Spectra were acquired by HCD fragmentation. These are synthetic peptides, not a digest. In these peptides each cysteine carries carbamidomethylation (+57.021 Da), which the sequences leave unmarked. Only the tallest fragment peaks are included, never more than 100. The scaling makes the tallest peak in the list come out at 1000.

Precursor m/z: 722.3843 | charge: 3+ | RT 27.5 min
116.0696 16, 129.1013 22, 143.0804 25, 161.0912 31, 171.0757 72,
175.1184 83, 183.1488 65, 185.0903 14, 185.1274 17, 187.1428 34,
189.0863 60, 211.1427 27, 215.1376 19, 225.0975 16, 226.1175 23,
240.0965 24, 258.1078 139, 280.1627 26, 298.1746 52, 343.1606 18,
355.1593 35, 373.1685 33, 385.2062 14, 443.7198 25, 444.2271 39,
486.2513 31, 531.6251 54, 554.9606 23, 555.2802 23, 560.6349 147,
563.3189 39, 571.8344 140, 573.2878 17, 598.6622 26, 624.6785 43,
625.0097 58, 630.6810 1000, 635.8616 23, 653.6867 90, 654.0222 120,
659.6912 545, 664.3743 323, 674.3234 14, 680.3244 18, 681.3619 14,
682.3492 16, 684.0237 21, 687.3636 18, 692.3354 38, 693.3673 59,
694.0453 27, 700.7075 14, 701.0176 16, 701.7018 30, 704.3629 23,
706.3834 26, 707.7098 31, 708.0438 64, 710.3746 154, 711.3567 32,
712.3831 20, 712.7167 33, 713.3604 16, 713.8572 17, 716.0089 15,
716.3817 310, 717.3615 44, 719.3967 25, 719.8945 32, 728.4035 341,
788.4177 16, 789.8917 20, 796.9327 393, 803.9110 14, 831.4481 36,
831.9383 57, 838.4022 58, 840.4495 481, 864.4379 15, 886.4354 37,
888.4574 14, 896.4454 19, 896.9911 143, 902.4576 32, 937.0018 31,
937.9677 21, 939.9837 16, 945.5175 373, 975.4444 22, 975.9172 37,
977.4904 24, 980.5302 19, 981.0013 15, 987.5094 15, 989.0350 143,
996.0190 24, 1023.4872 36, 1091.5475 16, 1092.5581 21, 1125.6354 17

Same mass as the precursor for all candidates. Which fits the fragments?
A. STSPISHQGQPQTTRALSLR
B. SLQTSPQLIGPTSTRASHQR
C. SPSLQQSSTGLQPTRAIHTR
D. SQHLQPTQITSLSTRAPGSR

STSPISHQGQPQTTRALSLR, labeled A. Tally of matched b and y ions: 17 for A, 3 for B, 5 for C and 3 for D.

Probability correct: 99%
Fragment annotation:
175.12 → y1
571.83 → y10++
635.86 → y11++
664.37 → y12++
728.40 → y13++
796.93 → y14++
840.45 → y15++
896.99 → y16++
945.52 → y17++
630.68 → y17+++
989.04 → y18++
659.69 → y18+++
189.09 → b2
373.17 → b4
486.25 → b5
573.29 → b6
838.40 → b8
1023.49 → b10
996.02 → b19++
1125.64 → y10-NH3
563.32 → y10-NH3++
719.40 → y13-H2O++
719.89 → y13-NH3++
788.42 → y14-NH3++
831.45 → y15-H2O++
831.94 → y15-NH3++
937.00 → y17-NH3++
980.53 → y18-NH3++
171.08 → b2-H2O
258.11 → b3-H2O
355.16 → b4-H2O
555.28 → b6-H2O
692.34 → b7-H2O
987.51 → b19-NH3++
161.09 → a2
716.38 → parent-H2O+++
183.15 → int. PI-CO
185.09 → int. SP
185.13 → int. AL
211.14 → int. PI
225.10 → int. SH
226.12 → int. QP
280.16 → int. SPI-H2O
298.17 → int. SPI
385.21 → int. SPIS